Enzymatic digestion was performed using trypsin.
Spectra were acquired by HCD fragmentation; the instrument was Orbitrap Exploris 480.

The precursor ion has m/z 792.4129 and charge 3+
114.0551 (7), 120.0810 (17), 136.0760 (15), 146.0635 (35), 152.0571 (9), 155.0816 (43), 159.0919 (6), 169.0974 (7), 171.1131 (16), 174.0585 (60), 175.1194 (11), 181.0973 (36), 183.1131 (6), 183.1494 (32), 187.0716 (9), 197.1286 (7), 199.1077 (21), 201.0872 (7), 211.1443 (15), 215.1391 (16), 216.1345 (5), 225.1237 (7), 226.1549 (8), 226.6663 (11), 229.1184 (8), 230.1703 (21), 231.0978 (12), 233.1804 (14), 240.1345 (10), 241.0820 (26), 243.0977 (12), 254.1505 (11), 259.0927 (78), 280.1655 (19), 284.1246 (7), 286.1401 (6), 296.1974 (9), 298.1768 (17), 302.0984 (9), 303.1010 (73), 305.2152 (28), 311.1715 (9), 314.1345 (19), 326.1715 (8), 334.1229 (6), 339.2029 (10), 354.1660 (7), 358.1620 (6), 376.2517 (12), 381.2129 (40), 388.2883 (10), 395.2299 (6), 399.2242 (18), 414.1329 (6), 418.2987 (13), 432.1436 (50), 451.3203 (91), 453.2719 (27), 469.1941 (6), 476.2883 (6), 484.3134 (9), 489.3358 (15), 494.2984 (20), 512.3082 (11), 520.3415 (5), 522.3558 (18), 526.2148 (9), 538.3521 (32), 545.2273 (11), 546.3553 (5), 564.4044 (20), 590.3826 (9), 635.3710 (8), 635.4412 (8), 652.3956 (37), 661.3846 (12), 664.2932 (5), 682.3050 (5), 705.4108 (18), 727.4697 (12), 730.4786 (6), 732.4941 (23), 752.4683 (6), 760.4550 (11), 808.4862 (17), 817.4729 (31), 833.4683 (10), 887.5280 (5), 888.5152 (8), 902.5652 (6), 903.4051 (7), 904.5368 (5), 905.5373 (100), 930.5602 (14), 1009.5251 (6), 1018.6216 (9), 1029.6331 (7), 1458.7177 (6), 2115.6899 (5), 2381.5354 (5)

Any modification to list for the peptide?
Yes, the peptide has acetylation on the N-terminus and a TMTpro tag on K19.

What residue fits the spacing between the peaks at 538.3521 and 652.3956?
The step is 114.0435; asparagine (N) has residue mass 114.0429 and matches it.

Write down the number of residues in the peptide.
Its length is 19 residues.

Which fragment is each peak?
451.3203: y1 +K(tmtpro)
538.3521: y2 +S
652.3956: y3 +N
808.4862: y5 +GV
905.5373: y6 +P
453.2719: y6 2+
1018.6216: y7 +I
174.0585: b1 +(ac)-M
303.1010: b2 +E
432.1436: b3 +E
545.2273: b4 +L
520.3415: y2-H2O
635.3710: y3-NH3
887.5280: y6-H2O
888.5152: y6-NH3
414.1329: b3-H2O
146.0635: a1
254.1505: internal PGV
280.1655: internal PTV-H2O
284.1246: internal GEP
286.1401: internal LDG
298.1768: internal PTV
302.0984: internal DGE
358.1620: internal ELD
399.2242: internal PTVT
512.3082: internal PTVTL
305.2152: whole tag

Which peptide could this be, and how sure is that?
(ac)-MEELDGEPTVTLIPGVNSK(tmtpro) [secure, 99%]

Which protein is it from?
Nuclear pore complex protein Nup85 (NUP85, Q9BW27), residues 1 to 19.

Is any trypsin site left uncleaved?
None present.

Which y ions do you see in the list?
y1, y2, y3, y5, y6 and y7.

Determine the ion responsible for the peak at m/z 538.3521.
At m/z 538.3521 the ion is y2, which denotes the last 2 residues (SK), charge 1+.